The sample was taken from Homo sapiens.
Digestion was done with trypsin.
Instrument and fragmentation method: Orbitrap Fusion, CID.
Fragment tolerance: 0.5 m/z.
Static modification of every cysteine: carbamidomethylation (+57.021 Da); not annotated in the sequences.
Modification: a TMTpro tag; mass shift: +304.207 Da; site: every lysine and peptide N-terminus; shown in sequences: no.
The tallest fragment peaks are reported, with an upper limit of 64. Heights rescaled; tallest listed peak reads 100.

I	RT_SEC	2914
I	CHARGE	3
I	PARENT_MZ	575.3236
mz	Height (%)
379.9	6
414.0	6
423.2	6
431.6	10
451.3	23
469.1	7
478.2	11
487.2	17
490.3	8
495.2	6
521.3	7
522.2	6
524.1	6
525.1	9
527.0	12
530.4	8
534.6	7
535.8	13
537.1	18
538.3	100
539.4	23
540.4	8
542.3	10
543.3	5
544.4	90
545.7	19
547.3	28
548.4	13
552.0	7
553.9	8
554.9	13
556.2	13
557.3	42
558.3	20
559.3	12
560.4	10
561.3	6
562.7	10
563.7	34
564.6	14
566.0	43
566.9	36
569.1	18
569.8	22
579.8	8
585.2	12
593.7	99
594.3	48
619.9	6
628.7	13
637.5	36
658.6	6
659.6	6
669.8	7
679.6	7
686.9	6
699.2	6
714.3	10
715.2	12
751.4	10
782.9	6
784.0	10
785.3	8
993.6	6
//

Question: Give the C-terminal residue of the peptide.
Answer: K = lysine.

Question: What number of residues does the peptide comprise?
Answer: Number of residues: 10.

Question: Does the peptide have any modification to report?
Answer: No, none.

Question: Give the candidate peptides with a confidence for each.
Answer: HNTTSQNVSK (almost certain, 99%)

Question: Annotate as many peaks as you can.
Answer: b4 2+ (379.9), b5 2+ (423.2), y1 (451.3), b6 2+ (487.2), y7 2+ (534.6), y2 (538.3), y2 isotope (539.4), b7 2+ (544.4), b2 (556.2), b8 2+ (593.7), y3 (637.5), y4 (751.4)

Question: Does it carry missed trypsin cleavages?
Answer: There are none.